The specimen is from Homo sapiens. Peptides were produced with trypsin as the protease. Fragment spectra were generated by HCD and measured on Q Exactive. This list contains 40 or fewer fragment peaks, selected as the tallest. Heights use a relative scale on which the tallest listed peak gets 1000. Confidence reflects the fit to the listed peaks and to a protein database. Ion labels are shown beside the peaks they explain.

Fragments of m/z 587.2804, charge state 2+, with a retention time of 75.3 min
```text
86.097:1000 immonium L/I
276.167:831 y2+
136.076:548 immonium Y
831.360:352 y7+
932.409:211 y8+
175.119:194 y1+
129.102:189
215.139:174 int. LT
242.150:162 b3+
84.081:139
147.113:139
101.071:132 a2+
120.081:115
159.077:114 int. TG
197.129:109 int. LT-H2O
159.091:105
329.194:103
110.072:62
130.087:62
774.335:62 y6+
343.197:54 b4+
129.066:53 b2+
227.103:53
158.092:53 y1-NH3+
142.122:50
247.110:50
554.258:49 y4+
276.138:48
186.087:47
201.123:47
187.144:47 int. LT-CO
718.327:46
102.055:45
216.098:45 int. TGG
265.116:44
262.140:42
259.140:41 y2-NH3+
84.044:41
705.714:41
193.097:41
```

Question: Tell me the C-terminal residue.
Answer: Arginine, i.e. R.

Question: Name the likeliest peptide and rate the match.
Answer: GALTGGYYDTR [99%]

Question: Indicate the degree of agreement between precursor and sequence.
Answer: The m/z should be 587.2804 in theory, so the error is 0.0 ppm.